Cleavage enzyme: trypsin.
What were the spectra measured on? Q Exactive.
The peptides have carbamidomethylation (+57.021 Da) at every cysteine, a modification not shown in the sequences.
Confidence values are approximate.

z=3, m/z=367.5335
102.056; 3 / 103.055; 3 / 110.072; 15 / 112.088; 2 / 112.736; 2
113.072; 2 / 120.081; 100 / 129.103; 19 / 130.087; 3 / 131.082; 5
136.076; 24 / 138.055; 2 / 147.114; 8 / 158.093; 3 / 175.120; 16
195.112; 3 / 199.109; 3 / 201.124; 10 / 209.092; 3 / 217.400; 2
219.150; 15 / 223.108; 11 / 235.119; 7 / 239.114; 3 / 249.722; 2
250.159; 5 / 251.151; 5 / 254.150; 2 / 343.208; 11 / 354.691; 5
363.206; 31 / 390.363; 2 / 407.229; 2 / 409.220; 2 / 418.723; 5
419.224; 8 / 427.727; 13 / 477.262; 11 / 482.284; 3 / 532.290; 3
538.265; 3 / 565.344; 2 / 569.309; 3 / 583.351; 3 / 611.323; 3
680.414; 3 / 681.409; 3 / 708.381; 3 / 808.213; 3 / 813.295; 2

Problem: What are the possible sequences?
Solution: FVEPERPAR
Certainty: very high

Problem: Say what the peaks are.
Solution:
mz,ion
120.081,imm(F)
363.206,y6²⁺
175.120,y1
219.150,a2
427.727,y7²⁺
477.262,y8²⁺
343.208,y3
418.723,y7-H2O²⁺
354.691,y6-NH3²⁺
250.159,y4²⁺
158.093,y1-NH3
708.381,y6-NH3
611.323,y5-NH3
102.056,imm(E)
482.284,y4-NH3
112.088,imm(R-NH3)

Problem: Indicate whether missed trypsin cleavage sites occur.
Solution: Zero.